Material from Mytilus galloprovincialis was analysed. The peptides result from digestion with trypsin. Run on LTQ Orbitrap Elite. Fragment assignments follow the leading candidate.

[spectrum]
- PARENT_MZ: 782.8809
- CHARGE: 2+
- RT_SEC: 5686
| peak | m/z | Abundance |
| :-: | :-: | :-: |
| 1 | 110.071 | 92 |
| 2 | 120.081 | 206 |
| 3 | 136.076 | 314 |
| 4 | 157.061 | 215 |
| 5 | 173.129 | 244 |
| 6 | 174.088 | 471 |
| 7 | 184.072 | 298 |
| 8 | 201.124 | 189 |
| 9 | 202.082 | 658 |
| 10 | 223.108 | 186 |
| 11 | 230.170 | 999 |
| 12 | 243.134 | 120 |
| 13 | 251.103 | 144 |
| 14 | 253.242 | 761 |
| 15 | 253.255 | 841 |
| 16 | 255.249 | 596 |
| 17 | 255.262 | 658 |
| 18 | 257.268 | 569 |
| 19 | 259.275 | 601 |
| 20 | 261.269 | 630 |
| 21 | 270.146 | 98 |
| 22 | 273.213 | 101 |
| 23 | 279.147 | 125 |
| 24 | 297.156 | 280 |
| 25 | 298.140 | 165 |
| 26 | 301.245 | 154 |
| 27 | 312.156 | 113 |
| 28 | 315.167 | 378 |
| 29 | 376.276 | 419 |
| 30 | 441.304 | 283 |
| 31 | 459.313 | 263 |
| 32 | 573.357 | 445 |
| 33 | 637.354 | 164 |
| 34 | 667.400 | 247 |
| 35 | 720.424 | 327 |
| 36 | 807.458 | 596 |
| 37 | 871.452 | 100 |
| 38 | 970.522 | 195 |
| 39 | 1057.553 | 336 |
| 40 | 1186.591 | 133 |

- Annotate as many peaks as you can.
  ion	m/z
y1+ +K[TMT6plex]	376.276
y3+ +NM[Oxidation]	637.354
y5+ +SF	871.452
b2+ +NS	202.082
b3+ +L	315.167
y2-CH4SO+	459.313
y3-CH4SO+	573.357
y4-CH4SO+	720.424
y5-CH4SO+	807.458
y6-CH4SO+	970.522
y7-CH4SO+	1057.553
y8-CH4SO+	1186.591
b2-H2O+	184.072
b3-H2O+	297.156
b3-NH3+	298.140
a2+	174.088
imm(F)	120.081
imm(Y)	136.076
whole tag	230.170

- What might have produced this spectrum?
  {"NSLESYSFNM[Oxidation]K[TMT6plex]": "99%"}

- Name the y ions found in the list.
  y1, y3 and y5.

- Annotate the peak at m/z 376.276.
  mz=376.276; ion=y1+; description=the last residue (K), charge 1+